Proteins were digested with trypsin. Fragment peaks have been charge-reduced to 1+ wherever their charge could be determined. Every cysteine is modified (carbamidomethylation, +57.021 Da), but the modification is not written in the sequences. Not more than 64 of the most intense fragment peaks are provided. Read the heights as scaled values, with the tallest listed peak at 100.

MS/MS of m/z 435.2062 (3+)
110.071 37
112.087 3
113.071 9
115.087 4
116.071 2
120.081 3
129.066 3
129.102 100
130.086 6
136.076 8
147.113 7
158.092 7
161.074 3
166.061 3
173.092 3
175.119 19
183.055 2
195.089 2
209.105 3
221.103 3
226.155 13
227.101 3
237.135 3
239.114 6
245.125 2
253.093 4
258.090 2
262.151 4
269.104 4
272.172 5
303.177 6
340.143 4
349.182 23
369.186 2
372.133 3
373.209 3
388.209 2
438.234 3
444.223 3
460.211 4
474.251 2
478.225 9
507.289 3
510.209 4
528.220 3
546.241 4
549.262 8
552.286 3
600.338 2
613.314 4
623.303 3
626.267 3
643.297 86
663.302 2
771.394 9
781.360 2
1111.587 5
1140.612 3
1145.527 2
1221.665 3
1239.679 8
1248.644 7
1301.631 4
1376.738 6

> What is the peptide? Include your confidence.
  MAHTSLNAESSR	very high

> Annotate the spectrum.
{"110.071": "imm. H", "112.087": "imm. R-NH3", "158.092": "y1-NH3", "175.119": "y1", "245.125": "y2-NH3", "262.151": "y2", "340.143": "b3", "349.182": "y3", "460.211": "y4-H2O", "478.225": "y4", "510.209": "b5-H2O", "528.220": "b5", "549.262": "y5", "623.303": "b6-H2O", "663.302": "y6"}

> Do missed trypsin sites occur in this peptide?
It has none.

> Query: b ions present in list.
b3 and b5.